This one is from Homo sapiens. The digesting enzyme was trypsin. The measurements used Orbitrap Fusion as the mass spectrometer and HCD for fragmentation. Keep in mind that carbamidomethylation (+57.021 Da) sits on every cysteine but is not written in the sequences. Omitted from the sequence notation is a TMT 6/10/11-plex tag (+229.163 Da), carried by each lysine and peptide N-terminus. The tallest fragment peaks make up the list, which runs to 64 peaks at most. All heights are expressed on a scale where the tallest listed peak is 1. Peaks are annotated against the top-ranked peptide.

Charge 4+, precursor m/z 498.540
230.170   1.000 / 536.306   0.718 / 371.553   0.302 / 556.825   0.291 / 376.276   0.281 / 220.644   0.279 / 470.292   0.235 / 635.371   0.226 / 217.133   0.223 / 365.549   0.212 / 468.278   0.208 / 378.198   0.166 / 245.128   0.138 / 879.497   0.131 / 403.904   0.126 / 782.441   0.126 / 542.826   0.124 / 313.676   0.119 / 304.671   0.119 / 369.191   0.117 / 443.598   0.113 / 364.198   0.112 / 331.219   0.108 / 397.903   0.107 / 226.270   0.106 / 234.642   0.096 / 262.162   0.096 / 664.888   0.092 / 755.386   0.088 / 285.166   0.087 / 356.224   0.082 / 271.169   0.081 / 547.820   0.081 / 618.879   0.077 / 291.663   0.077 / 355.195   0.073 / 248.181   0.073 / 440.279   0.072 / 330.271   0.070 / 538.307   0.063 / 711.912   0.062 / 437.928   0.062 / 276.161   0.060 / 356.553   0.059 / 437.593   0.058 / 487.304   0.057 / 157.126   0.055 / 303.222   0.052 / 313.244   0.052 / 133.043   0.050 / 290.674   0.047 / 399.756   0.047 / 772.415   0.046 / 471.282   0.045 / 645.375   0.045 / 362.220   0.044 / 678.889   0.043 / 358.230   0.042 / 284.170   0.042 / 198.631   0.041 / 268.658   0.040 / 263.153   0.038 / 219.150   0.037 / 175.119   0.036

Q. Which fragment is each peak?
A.
y1: 376.28
y2: 536.31
y2²⁺: 268.66
y3: 635.37
y4: 782.44
y5: 879.50
y6²⁺: 618.88
y8²⁺: 711.91
b1: 331.22
b2: 468.28
b2²⁺: 234.64
b3²⁺: 285.17
b4²⁺: 313.68
b5: 755.39
b5²⁺: 378.20
b6²⁺: 556.83
b6³⁺: 371.55
b7³⁺: 403.90
b8²⁺: 678.89
b3-H2O²⁺: 276.16
b4-H2O²⁺: 304.67
b5-H2O²⁺: 369.19
b6-H2O²⁺: 547.82
a1: 303.22
a2: 440.28
internal PF-CO: 217.13
internal PF: 245.13
internal EK: 487.30
internal TGEK: 645.38
immonium C(cam): 133.04
cleaved tag: 230.17

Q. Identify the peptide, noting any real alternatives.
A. THTGEKPFVCK
Est. probability: 99%